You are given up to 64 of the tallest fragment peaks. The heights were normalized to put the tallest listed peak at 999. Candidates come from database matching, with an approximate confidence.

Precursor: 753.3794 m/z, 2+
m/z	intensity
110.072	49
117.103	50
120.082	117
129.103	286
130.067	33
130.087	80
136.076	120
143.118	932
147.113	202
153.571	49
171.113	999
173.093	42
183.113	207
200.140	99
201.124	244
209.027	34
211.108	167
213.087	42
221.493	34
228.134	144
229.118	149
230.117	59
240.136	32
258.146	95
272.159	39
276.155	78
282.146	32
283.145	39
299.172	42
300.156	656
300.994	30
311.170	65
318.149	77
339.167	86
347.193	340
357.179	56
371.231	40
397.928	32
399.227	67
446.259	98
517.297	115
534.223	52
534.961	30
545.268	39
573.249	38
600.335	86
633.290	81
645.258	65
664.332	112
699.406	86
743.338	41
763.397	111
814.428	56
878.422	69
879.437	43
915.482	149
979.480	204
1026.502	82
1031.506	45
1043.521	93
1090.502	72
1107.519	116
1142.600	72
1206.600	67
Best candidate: AVEVQTDVM(+15.99)AVAEK
Estimated probability: 99%
Close rivals: n/a
Modified residues: oxidation on M9
Theoretical neutral mass: 1504.7443 Da
Precursor mass error: -0.0 ppm
Bonds covered: 12 of 13
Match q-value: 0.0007
Source protein: Vitamin B12-dependent ribonucleotide reductase (nrdJ, A0A0K2GCN6)
Residues: 917-930
Observed mass: 1504.744 Da
Order taken from the database: A1-V2
Interpreted peaks: y1 147.113; y2 276.155; y3 347.193; y4 446.259; y5 517.297; y6 664.332; y7 763.397; y8 878.422; y9 979.480; y10 1107.519; y11 1206.600; b2 171.113; b3 300.156; b4 399.227; y1-18 129.103; y1-17 130.087; y2-18 258.146; y6-64 600.335; y7-64 699.406; y8-64 814.428; y9-64 915.482; y10-17 1090.502; y10-18^2+ 545.268; y11-64 1142.600; b3-18 282.146; a2 143.118; a3 272.159; a4 371.231; int(VQ-28) 200.140; int(VE-28) 201.124; int(VE-18) 211.108; int(VQ) 228.134; int(VE) 229.118; int(VM(+15.99)A) 318.149; int(EVQ-18) 339.167; int(EVQ) 357.179

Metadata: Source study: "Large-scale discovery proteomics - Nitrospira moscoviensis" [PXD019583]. Biological source: Nitrospira moscoviensis. Soluble proteins: bead/sonication lysis, TCA precipitation, urea, DTT/IAM, trypsin, high pH RP fractionation (8 fractions). Membranes: French press, ultracentrifugation, DDM solubilisation, LysC/trypsin/chymotrypsin digests, Oasis HLB. Nano-LC DDA on Q Exactive Plus, duplicate injections. Proteins were digested with trypsin.